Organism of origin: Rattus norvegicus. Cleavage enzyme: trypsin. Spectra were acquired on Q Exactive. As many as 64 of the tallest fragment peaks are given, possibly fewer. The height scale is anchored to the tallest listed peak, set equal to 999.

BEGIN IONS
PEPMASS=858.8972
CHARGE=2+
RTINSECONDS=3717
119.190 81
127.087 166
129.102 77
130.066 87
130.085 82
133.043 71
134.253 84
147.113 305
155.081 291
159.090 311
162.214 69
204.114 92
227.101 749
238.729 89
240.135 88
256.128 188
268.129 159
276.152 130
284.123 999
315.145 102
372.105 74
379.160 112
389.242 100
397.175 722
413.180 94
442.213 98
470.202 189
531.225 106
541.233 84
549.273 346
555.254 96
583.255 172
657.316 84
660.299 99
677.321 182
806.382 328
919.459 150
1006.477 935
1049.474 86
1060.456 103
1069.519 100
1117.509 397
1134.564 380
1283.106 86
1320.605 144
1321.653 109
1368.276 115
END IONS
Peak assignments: 147.113 [y1 +K], 276.152 [y2 +E], 389.242 [y3 +L], 549.273 [y4 +C(+57.02)], 677.321 [y5 +Q], 806.382 [y6 +E], 919.459 [y7 +L], 1006.477 [y8 +S], 1134.564 [y9 +Q], 1320.605 [y10 +W], 268.129 [b3 +(+42.01)-AGP], 397.175 [b4 +E], 583.255 [b5 +W], 129.102 [y1-H2O], 130.085 [y1-NH3], 660.299 [y5-NH3], 1117.509 [y9-NH3], 379.160 [b4-H2O], 240.135 [a3], 555.254 [a5], 127.087 [int(GP-CO)], 155.081 [int(GP)], 227.101 [int(PE)], 284.123 [int(GPE)], 315.145 [int(WQ)], 470.202 [int(GPEW)], 531.225 [int(EWQS)], 133.043 [imm. C(cam)], 159.090 [imm. W]
Match: (+42.01)-AGPEWQSLEQC(+57.02)LEK
Estimated confidence: almost certain, 99%
Mods: acetylation on the N-terminus and carbamidomethylation on C11
Formula: C74H113N19O26S
Theoretical neutral mass: 1715.7825 Da
Explained intensity: 82%
Bond coverage: 11 of 13
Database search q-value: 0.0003
Order not shown by the fragments: A1-P3